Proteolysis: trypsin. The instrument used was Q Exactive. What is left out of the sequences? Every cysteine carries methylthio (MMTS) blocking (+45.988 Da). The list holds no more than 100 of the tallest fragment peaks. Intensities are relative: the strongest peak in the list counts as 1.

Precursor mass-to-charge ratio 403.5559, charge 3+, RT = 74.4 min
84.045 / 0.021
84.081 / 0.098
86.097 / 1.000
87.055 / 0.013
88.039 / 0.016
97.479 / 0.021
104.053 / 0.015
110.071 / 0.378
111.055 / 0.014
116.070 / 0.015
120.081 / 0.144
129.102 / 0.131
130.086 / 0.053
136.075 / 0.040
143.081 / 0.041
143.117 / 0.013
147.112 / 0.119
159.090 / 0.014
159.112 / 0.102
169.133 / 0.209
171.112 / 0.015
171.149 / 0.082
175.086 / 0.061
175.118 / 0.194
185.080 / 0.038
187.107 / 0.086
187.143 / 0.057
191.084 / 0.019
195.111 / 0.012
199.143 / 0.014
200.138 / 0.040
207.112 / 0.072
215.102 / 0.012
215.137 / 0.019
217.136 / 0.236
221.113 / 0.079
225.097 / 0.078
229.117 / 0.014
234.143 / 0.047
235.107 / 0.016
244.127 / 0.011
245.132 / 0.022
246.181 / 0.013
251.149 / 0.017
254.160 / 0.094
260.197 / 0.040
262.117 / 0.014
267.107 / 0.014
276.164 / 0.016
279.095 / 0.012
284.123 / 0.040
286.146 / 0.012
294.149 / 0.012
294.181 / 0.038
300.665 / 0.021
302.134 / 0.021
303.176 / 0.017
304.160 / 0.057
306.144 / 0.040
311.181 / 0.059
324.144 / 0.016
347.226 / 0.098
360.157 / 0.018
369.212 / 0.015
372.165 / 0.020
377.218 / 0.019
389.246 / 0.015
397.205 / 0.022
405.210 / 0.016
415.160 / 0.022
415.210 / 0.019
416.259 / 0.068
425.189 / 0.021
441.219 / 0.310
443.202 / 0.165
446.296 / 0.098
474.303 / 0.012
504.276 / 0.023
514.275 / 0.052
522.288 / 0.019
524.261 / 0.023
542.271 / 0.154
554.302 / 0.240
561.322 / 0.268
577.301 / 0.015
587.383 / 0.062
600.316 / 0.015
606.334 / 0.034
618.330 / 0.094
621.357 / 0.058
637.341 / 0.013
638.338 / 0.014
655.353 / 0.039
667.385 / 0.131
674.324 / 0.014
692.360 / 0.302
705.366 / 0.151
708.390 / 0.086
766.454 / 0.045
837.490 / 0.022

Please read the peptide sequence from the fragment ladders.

A precursor at m/z 403.5559 with charge 3+ means a neutral mass of 1207.646 Da.

Stepping through the y ions from the C-terminus, beginning from water plus a proton (19.018):
y1 175.118: +156.100 = R
y2 304.160: +129.042 = E
y3 441.219: +137.059 = H
y4 554.302: +113.083 = L/I
y5 667.385: +113.083 = L/I
y6 766.454: +99.069 = V
y7 837.490: +71.036 = A
The last y ion falls 371.16 short of MH+, which corresponds to a gap, left open

b ladder, read from the N-terminal end, beginning with a proton (1.007):
b2 225.097: +224.090 = a gap (could be H + S, in either order)
b3 372.165: +147.068 = F
b4 443.202: +71.037 = A
b5 542.271: +99.069 = V
b6 655.353: +113.082 = L/I

So far the sequence reads <224.090>FAVLLHER, with masses in place of the unread parts. Mass does not tell L from I, so L stands for either.

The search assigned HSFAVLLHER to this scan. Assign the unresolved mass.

224.090 = HS (calculated 224.091)
Whole peptide: calculated 1207.646 Da, measured 1207.646.

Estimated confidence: 99%
Ions assigned:
- immonium L/I, 86.10
- immonium H, 110.07
- y3, 441.22
- y4, 554.30
- y1, 175.12
- b4, 443.20
- b5, 542.27
- immonium F, 120.08
- y5, 667.39
- y3(2+), 221.11
- b2, 225.10
- internal SF-CO, 207.11
- y2, 304.16
- a5, 514.28
- y6, 766.45
- internal SFA, 306.14
- b6, 655.35
- b5-H2O, 524.26
- y7, 837.49
- immonium E-H2O, 84.05
- b4-H2O, 425.19
- b3, 372.17
- a4, 415.21
- internal LH, 251.15
- internal SFAV, 405.21
- internal SF, 235.11
- internal AV, 171.11
- internal HE, 267.11
- internal AV-CO, 143.12
- b6-H2O, 637.34